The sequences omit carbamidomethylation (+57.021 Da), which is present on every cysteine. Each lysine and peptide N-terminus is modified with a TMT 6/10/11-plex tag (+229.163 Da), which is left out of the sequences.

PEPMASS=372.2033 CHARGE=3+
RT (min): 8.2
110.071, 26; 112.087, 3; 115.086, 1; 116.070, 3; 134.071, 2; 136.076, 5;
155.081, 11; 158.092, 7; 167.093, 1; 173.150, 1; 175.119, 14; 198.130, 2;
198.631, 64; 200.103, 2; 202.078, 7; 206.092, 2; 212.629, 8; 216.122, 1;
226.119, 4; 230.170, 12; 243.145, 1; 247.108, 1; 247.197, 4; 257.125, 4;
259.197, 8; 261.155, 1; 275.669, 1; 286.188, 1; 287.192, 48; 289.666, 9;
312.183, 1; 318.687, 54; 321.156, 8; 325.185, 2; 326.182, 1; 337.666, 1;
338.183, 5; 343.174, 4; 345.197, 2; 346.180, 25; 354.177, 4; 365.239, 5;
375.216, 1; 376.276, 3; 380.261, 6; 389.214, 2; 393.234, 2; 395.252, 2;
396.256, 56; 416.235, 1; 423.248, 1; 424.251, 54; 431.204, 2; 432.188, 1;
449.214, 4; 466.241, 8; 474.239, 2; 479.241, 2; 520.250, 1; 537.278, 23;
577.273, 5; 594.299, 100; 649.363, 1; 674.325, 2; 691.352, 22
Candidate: GHPGAQYR
Probability: 99%
Elemental formula: C46[13C]4H76N15[15N]O13
Theoretical neutral mass: 1113.5882 Da
Precursor mass error: -0.1 ppm
Matched intensity: 73%
Bond coverage: 7 of 7
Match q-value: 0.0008
Neutral mass: 1113.588 Da
Order taken from the database: none
Marked peaks: imm. H at 110.071 | imm. R-NH3 at 112.087 | imm. Y at 136.076 | internal PG at 155.081 | y1-NH3 at 158.092 | y1 at 175.119 | internal AQ at 200.103 | b2^2 at 212.629 | internal PGA at 226.119 | intact tag at 230.170 | internal GAQ at 257.125 | a1 at 259.197 | b3^2 at 261.155 | b1 at 287.192 | b4^2 at 289.666 | y2-NH3 at 321.156 | b5^2 at 325.185 | y6-NH3^2 at 337.666 | y2 at 338.183 | y6^2 at 346.180 | internal PGAQ at 354.177 | b6^2 at 389.214 | a2 at 396.256 | b2 at 424.251 | y3-NH3 at 449.214 | y3 at 466.241 | y4-NH3 at 520.250 | y4 at 537.278 | y5-NH3 at 577.273 | y5 at 594.299 | b5 at 649.363 | y6-NH3 at 674.325 | y6 at 691.352

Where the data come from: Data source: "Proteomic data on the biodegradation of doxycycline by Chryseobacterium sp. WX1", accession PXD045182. The sample derives from Chryseobacterium sp. P567. The sample: strain: WX1; material: cells; time: 24 h; medium: doxycycline degradation medium. Proteins were digested with trypsin. Spectra from Orbitrap Exploris 480, fragmentation method HCD.